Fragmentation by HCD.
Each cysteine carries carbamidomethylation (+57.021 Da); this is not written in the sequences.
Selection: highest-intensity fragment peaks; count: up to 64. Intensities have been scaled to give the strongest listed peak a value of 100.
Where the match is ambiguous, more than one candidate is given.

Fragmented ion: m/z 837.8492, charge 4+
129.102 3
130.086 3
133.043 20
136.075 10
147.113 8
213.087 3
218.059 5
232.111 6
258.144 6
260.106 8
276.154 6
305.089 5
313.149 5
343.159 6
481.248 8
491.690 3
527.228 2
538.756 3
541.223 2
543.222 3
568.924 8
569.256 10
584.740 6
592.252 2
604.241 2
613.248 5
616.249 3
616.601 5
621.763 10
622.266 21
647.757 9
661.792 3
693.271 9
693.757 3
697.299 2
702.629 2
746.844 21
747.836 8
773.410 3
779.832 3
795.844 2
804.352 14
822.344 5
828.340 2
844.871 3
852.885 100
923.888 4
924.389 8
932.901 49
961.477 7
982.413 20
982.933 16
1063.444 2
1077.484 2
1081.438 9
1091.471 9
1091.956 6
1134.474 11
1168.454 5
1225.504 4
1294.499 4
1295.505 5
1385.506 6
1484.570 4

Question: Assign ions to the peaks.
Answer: 129.102 (y1-H2O+); 130.086 (y1-NH3+); 133.043 (imm C(cam)); 136.075 (imm Y); 147.113 (y1+); 213.087 (int(PD)); 218.059 (int(GC)); 232.111 (int(CV-CO)); 258.144 (y2-H2O+); 260.106 (int(CV)); 276.154 (y2+); 305.089 (int(SGC)); 481.248 (y9++); 491.690 (b8++); 538.756 (y10++); 541.223 (b9++); 568.924 (y16+++); 569.256 (y16+++ isotope); 584.740 (b10++); 592.252 (b5+); 604.241 (b11-H2O++); 613.248 (b11++); 622.266 (y17+++); 661.792 (y12++); 693.271 (b12++); 746.844 (y14++); 795.844 (y15-NH3++); 804.352 (y15++); 822.344 (b7+); 852.885 (y16++); 923.888 (y17-H2O++); 924.389 (y17-NH3++); 932.901 (y17++); 961.477 (y9+); 1063.444 (b9-H2O+); 1081.438 (b9+); 1134.474 (y21++); 1168.454 (b10+); 1225.504 (b11+); 1385.506 (b12+); 1484.570 (b13+)

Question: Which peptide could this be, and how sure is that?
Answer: AGYYHTECVSGCVCPDGLMDDGRGGCVVEK (near certain, 99%)

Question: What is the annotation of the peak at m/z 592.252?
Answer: m/z 592.252 is identified as b5+, representing the first 5 residues (AGYYH), charge 1+.

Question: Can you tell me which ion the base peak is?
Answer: The peak at m/z 852.885 is y16++: the last 16 residues (PDGLMDDGRGGCVVEK), charge 2+.

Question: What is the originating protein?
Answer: Mucin-2 (MUC2, Q02817), residues 789 to 818.

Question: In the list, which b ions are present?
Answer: b5, b7, b8, b9, b10, b11, b12 and b13.